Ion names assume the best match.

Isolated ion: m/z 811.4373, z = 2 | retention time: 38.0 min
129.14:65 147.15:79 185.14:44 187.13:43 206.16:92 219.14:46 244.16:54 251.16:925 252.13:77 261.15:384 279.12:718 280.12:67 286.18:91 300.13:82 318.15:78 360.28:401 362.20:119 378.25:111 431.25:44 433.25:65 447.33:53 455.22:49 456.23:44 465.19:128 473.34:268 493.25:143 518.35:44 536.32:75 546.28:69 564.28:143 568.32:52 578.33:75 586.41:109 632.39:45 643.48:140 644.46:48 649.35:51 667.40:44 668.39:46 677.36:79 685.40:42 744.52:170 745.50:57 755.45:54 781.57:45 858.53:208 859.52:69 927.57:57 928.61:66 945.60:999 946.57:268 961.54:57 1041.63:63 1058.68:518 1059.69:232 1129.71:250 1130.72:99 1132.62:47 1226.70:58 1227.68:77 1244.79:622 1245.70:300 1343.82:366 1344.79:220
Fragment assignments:
mz,ion
147.15,y1 +K
360.28,y3 +VN
473.34,y4 +I
586.41,y5 +L
643.48,y6 +G
744.52,y7 +T
858.53,y8 +N
945.60,y9 +S
1058.68,y10 +L
1129.71,y11 +A
1244.79,y12 +D
1343.82,y13 +V
279.12,b2 +MF
378.25,b3 +V
493.25,b4 +D
564.28,b5 +A
677.36,b6 +L
129.14,y1-H2O
244.16,y2-NH3
927.57,y9-H2O
928.61,y9-NH3
1041.63,y10-NH3
1226.70,y12-H2O
1227.68,y12-NH3
546.28,b5-H2O
961.54,b9-H2O
1132.62,b11-NH3
251.16,a2
465.19,a4
536.32,a5
649.35,a6
261.15,y2 or b2-H2O
644.46,y6 iso1
745.50,y7 iso1
859.52,y8 iso1
946.57,y9 iso1
1059.69,y10 iso1
1130.72,y11 iso1
1245.70,y12 iso1
Hits:
  MFVDALSNTGLIVNK [confident]
PTMs: none
Calculated monoisotopic mass: 1620.8545 Da
Precursor mass error: +3.4 ppm
Explained intensity: 84%
Bonds covered: 12 of 14
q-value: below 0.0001
Protein match: Fructose-1,6-bisphosphate aldolase/phosphatase (fbp, A9A3J9)
Position in protein: 146-160
Neutral mass: 1620.860 Da
Residues whose order the peaks leave open: M1-F2, V13-N14

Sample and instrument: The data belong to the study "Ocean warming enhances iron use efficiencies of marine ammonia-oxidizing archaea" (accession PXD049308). Source species: Nitrosopumilus maritimus SCM1. Sample details: strain: SCM1; material: whole cells; medium: trace metal clean medium with 1 mM ammonia. Proteolysis was carried out with trypsin. Analysis was carried out on Orbitrap Fusion. Fragment m/z values are accurate only to about 0.5.